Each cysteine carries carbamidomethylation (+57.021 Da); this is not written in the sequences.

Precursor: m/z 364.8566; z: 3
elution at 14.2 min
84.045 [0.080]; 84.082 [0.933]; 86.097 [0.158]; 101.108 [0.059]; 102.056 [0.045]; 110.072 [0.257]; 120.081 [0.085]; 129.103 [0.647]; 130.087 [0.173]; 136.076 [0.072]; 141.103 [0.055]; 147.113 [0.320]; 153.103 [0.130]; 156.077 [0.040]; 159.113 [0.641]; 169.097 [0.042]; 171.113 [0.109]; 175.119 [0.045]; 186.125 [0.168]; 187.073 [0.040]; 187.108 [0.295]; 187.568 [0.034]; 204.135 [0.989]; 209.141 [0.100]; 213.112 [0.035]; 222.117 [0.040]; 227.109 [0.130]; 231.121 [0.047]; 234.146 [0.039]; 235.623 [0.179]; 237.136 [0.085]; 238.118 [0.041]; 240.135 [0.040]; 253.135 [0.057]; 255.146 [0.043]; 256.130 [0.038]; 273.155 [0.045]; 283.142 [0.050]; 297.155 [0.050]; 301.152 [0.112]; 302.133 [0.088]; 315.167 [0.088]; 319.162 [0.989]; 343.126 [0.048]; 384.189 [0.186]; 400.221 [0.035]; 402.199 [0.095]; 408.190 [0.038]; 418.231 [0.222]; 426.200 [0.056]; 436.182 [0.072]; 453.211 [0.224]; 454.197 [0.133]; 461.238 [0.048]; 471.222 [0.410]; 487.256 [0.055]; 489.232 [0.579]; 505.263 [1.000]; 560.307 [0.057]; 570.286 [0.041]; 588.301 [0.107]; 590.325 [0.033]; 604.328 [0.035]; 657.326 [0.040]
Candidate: KGESSVSVDGK
Reliability: 99%
Alternative assignments: none
Calculated mass: 1091.5459 Da | Cleavages seen: 9 of 10 | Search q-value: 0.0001 | From protein: AP-3 complex subunit delta-1 (Ap3d1, O54774) | Species: Mus musculus
Annotation:
immonium E-H2O	84.045
immonium K-NH3	84.082
a1	101.108
immonium E	102.056
y1-H2O	129.103
y1-NH3	130.087
y1	147.113
b2-NH3	169.097
b2	186.125
internal-GE	187.073
y2-NH3	187.108
y2	204.135
y5++	253.135
b3-H2O	297.155
y3-H2O	301.152
y3-NH3	302.133
b3	315.167
y3	319.162
b4-H2O	384.189
y4-H2O	400.221
b4	402.199
y4	418.231
a5	461.238
b5-H2O	471.222
y5-H2O	487.256
b5	489.232
y5	505.263
a6	560.307
b6-H2O	570.286
b6	588.301
y6	604.328
b7-H2O	657.326

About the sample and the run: Taxon: Mus musculus. Experimental condition: strain: B16F10; material: cells; genotype: stable expression of TurboID-MFN2; extract: streptavidin pull-down of biotinylated proteins. Protease used: trypsin. Recorded with HCD fragmentation (instrument: Q Exactive).